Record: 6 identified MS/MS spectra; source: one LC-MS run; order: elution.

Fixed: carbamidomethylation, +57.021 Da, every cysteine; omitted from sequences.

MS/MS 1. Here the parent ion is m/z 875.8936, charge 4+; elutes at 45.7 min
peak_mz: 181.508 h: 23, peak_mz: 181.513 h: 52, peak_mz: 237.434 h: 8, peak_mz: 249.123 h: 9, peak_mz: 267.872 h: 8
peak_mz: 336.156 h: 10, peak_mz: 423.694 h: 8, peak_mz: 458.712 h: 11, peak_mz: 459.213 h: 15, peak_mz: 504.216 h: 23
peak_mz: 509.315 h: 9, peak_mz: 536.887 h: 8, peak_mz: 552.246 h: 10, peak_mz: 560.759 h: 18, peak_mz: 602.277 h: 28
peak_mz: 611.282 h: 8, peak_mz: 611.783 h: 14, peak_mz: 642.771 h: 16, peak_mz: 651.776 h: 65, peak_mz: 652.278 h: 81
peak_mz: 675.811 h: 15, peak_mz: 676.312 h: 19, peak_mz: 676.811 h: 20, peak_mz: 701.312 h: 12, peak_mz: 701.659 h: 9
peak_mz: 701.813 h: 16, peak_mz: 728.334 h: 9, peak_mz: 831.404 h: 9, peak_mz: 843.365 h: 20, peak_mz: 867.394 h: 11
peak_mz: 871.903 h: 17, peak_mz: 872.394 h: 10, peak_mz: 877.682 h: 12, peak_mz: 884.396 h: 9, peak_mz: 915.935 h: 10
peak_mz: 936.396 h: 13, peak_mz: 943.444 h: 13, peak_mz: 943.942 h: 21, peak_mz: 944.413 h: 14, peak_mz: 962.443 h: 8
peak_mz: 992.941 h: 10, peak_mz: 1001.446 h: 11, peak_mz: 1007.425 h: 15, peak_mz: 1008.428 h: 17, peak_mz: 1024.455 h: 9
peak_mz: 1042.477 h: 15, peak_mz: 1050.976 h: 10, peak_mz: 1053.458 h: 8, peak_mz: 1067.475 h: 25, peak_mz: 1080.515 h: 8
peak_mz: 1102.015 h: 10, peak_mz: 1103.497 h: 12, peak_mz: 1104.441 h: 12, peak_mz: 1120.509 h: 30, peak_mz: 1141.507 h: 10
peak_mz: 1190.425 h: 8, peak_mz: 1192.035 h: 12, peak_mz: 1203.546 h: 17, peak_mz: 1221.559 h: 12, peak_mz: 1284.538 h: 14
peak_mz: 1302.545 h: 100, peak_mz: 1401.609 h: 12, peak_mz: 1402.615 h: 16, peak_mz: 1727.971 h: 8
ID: SPFTGTANCAITFSCGGTGLVVPTCTGSFTGCSK (strong)
Assigned peaks: y(5) at 552.25 | y(8) at 843.37 | y(9) at 944.41 | y(10) at 1104.44 | y(12) at 1302.55 | y(12)^2 at 651.78 | y(13) at 1401.61 | y(13)^2 at 701.31 | y(19)^2 at 943.44 | b(9) at 936.40 | b(10) at 1007.43 | b(11) at 1120.51 | b(12) at 1221.56 | y(12)-H2O at 1284.54 | y(12)-H2O^2 at 642.77 | b(12)-H2O at 1203.55 | int TFS at 336.16 | y(12)^2 13C at 652.28 | y(13)^2 13C at 701.81 | y(19)^2 13C at 943.94 | b(10) 13C at 1008.43 | y(13) 13C at 1402.62

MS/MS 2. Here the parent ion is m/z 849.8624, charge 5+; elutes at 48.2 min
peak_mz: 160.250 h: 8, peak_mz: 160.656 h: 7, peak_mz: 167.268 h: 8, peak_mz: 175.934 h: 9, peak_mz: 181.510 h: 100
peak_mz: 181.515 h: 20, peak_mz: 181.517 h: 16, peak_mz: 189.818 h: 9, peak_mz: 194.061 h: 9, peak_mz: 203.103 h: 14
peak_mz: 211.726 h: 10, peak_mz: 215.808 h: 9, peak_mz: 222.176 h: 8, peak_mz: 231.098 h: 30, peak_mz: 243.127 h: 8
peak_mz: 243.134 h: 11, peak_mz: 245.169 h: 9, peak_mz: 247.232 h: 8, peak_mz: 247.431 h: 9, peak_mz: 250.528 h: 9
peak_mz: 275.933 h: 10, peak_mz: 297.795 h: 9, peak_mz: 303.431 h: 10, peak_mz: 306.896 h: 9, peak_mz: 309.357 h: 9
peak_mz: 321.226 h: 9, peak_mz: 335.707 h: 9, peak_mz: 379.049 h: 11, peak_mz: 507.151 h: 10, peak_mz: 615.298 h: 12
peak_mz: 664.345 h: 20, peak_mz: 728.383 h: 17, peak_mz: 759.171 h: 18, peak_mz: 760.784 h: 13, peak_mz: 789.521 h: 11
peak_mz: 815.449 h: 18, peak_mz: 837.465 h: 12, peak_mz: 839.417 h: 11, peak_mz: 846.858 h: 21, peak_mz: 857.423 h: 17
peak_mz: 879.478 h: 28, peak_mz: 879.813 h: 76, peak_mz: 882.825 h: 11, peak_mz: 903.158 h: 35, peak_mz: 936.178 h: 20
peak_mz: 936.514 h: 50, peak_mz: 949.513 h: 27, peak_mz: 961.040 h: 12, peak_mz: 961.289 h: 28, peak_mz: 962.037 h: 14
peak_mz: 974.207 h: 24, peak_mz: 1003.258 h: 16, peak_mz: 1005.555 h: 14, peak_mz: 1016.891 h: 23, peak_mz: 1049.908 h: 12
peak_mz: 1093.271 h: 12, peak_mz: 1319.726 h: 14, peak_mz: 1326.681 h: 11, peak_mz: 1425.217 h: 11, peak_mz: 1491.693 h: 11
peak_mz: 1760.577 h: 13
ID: TESSPLLEIQVELVAPDIVWKPDLGEGGAKPGLRDM(ox)IKK (strong)
Assigned peaks: y(18)^2 at 949.51 | y(24)^3 at 879.48 | y(25)^3 at 903.16 | y(26)^3 at 936.18 | y(28)^3 at 1016.89 | y(29)^3 at 1049.91 | b(2) at 231.10 | b(6) at 615.30 | b(7) at 728.38 | b(8) at 857.42 | b(12) at 1326.68 | b(8)-H2O at 839.42 | a(2) at 203.10 | y(24)^3 13C at 879.81 | y(26)^3 13C at 936.51

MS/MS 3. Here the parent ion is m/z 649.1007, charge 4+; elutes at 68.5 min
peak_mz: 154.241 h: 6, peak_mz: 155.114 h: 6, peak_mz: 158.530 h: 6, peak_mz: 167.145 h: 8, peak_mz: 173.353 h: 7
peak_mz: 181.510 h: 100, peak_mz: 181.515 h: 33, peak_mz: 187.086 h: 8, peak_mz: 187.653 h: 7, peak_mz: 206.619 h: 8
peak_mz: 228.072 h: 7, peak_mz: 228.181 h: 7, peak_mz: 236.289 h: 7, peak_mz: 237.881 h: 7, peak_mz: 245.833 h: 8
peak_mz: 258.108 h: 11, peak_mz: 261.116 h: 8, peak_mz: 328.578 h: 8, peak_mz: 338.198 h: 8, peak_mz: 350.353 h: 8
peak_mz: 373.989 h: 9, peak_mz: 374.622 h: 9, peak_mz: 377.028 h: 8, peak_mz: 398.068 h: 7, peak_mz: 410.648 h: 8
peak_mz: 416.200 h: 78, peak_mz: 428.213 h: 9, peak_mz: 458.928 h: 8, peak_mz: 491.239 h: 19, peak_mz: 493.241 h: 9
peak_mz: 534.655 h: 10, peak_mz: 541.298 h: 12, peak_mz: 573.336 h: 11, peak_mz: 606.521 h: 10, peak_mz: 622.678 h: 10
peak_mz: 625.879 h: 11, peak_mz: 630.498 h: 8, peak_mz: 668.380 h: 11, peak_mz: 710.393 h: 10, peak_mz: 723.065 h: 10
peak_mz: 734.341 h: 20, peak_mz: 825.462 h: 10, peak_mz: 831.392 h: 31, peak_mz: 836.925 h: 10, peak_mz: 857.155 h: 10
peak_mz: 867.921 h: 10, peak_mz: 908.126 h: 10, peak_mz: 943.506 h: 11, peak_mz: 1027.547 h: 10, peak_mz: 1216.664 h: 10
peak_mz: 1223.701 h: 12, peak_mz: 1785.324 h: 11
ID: VADAALPALVEVLKSDGLPGWGQMR (strong)
Assigned peaks: y(4) at 491.24 | y(6) at 734.34 | y(7) at 831.39 | y(7)^2 at 416.20 | y(15)^2 at 836.93 | b(5) at 428.21 | b(6) at 541.30 | b(17)^2 at 825.46 | int ADA at 258.11

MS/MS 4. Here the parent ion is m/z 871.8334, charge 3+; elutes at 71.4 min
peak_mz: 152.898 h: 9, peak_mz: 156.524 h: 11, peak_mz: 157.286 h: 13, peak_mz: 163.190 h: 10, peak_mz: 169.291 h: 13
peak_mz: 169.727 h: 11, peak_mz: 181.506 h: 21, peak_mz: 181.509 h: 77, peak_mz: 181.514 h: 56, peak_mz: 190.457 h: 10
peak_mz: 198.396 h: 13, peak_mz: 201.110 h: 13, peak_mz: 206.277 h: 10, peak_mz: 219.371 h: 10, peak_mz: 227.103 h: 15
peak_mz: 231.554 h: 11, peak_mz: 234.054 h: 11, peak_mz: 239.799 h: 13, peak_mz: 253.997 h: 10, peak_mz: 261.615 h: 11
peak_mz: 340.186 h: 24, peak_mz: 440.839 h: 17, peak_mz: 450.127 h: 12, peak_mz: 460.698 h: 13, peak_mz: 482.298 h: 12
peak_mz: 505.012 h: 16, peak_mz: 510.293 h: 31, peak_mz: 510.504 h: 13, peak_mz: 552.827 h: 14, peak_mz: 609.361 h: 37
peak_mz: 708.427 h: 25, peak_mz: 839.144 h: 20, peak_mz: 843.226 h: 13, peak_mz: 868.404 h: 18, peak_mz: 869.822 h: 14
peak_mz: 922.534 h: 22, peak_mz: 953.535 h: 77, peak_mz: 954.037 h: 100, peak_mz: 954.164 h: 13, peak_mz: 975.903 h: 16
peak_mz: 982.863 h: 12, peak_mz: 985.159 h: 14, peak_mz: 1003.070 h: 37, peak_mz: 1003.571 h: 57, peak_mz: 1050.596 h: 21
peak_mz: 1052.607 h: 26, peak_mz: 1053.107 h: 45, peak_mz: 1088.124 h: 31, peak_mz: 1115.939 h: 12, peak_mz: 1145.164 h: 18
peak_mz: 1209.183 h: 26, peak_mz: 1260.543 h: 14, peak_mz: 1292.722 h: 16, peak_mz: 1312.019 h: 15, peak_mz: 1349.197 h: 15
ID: VPELAVVPSTSLKELQYVVATTLR (strong)
Assigned peaks: y(8) at 922.53 | y(9) at 1050.60 | y(11) at 1292.72 | y(17)^2 at 953.54 | y(18)^2 at 1003.07 | y(19)^2 at 1052.61 | y(20)^2 at 1088.12 | y(22)^2 at 1209.18 | b(5) at 510.29 | b(6) at 609.36 | b(7) at 708.43 | a(5) at 482.30 | int PEL at 340.19 | y(17)^2 13C at 954.04 | y(18)^2 13C at 1003.57 | y(19)^2 13C at 1053.11

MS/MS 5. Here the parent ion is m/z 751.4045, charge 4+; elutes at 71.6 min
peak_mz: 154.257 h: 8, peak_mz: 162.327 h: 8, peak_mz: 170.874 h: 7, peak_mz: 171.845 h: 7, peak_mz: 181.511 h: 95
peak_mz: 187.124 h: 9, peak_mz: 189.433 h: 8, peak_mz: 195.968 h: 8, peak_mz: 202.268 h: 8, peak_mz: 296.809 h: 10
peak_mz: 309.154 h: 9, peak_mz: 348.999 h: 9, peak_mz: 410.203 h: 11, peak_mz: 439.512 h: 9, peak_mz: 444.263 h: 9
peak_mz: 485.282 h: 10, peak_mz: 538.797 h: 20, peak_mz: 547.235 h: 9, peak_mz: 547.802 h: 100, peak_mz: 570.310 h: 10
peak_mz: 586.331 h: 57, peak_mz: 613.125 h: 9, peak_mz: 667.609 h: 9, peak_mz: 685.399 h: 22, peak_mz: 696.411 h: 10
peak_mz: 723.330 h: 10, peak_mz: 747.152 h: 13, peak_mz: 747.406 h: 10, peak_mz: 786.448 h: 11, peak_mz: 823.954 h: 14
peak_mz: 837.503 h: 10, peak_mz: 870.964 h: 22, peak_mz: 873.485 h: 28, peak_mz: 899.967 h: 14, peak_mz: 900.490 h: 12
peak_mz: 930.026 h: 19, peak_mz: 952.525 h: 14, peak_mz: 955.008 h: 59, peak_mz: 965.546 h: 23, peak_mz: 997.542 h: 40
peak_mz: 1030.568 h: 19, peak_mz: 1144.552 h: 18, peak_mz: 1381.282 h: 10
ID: MGLGIEETLEAIVERVPAPPNTVNSPLR (strong)
Assigned peaks: y(5) at 586.33 | y(6) at 685.40 | y(7) at 786.45 | y(8) at 900.49 | y(9) at 997.54 | y(10)^2 at 547.80 | y(15)^2 at 823.95 | y(16)^2 at 873.49 | y(17)^2 at 930.03 | y(18)^2 at 965.55 | b(11) at 1144.55 | b(16)^2 at 870.96 | b(18)^2 at 955.01 | y(10)-H2O^2 at 538.80 | precursor-NH3^4 at 747.15 | int PPN at 309.15 | int PPNT at 410.20 | precursor-NH3^4 13C at 747.41

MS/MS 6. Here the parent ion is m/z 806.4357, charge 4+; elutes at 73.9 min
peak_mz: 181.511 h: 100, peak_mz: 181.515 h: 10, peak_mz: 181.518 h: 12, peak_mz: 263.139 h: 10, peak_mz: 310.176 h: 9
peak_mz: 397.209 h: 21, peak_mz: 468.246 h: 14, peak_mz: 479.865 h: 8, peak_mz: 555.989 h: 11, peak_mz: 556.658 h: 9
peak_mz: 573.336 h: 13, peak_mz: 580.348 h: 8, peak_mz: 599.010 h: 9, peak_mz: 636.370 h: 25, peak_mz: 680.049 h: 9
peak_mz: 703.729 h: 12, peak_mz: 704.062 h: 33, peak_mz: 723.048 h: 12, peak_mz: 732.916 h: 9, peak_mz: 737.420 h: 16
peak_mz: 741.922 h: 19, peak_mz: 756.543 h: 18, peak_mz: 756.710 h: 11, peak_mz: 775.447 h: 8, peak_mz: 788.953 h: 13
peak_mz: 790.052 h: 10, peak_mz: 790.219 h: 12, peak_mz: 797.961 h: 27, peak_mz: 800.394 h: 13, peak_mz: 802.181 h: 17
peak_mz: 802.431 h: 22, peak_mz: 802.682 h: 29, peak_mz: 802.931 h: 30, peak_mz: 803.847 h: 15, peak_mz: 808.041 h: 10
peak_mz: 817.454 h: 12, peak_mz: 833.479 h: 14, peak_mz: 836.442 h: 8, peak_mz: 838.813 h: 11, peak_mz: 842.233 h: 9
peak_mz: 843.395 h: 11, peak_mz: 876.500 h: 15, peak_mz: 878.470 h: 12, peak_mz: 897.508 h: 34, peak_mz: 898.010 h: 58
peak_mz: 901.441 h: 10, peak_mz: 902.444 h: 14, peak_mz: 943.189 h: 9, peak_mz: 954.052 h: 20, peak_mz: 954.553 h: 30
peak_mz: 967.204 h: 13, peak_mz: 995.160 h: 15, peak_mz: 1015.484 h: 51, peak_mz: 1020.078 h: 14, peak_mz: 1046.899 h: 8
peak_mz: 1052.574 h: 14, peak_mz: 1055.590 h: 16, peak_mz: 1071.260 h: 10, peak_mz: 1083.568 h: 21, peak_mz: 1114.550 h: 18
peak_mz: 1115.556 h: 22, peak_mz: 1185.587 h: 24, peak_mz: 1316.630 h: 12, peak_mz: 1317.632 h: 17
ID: IRVAEKEVAALEATLAQLMAVNTNFAASYK (strong)
Assigned peaks: y(2) at 310.18 | y(3) at 397.21 | y(4) at 468.25 | y(7) at 800.39 | y(8) at 901.44 | y(9) at 1015.48 | y(10) at 1114.55 | y(11) at 1185.59 | y(12) at 1316.63 | b(15)^2 at 797.96 | b(16)^2 at 833.48 | b(16)^3 at 555.99 | b(17)^2 at 897.51 | b(18)^2 at 954.05 | b(18)^3 at 636.37 | b(19)^3 at 680.05 | b(20)^3 at 703.73 | b(15)-H2O^2 at 788.95 | precursor-NH3^4 at 802.18 | precursor-NH3^4 13C at 802.43 | precursor-NH3^4 13C2 at 802.68 | precursor-NH3^4 13C3 at 802.93 | b(17)^2 13C at 898.01 | b(18)^2 13C at 954.55 | y(10) 13C at 1115.56 | y(12) 13C at 1317.63

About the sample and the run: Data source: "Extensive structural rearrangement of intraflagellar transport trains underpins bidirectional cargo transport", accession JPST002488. Sampled organism(s): Chlamydomonas reinhardtii. Sample conditions: strain: CC-4422 (dhc1b-3, mt+); genotype: dhc1b-3 temperature-sensitive dynein-2 heavy chain mutant; material: cilia; treatment: 34 °C for 10 hours, in situ DSSO cross-linking; medium: Tris-acetate-phosphate (TAP); extract: DSSO cross-linked peptides, size exclusion chromatography fraction; fraction: SEC A4. Peptides were produced with trypsin as the protease. Instrument for these spectra: Orbitrap Eclipse.